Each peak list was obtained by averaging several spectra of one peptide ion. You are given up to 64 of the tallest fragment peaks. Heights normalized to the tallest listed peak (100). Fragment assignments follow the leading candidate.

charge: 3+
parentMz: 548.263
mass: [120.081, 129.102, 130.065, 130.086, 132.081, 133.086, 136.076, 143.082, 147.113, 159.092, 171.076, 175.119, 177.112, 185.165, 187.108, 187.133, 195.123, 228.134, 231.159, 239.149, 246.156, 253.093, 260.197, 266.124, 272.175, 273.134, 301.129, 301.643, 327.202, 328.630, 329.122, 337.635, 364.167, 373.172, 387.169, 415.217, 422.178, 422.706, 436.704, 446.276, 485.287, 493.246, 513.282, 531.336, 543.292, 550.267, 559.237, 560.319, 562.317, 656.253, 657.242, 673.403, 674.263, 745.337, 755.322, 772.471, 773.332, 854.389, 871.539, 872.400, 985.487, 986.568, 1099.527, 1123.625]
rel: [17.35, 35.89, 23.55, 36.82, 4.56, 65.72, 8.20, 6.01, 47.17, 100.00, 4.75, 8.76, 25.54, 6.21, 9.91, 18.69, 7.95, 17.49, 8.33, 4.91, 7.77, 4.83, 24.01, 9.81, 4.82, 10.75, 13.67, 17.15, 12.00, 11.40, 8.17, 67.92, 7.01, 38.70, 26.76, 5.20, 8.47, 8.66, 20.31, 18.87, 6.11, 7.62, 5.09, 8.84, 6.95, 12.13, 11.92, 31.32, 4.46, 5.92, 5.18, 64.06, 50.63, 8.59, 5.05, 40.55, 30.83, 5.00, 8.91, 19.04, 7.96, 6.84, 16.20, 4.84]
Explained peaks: immonium W = 159.092; b6-98^2+ = 337.635; y5 = 673.403; b6-98 = 674.263; y1 = 147.113; y6 = 772.471; y1-17 = 130.086; y1-18 = 129.102; y4 = 560.319; b7-98 = 773.332; b7-98^2+ = 387.169; y2 = 260.197; b8-98^2+ = 436.704; b8-98 = 872.400; y3 = 446.276; internal-LN = 228.134; b10-98 = 1099.527; internal-NW = 301.129; b10-98^2+ = 550.267; internal-VLN = 327.202; b5-98 = 559.237; internal-NW-28 = 273.134; y7 = 871.539; b4-98 = 422.178; b9-98 = 985.487; b9-98^2+ = 493.246; y4-17 = 543.292; y8 = 986.568; internal-VLNW = 513.282; y9 = 1123.625; internal-HD = 253.093; b2-98 = 171.076; y9^2+ = 562.317
Match: TS(+79.97)NHHDVVLNWLK (50%); or T(+79.97)SNHHDVVLNWLK (50%)
The site of the modification is ambiguous.
Protein match: Peroxiredoxin Bcp (bcp, P0AE52)
Protein positions: 141-153
Taxon: Escherichia coli

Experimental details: Organism(s): Escherichia coli. Spectra were acquired by HCD fragmentation.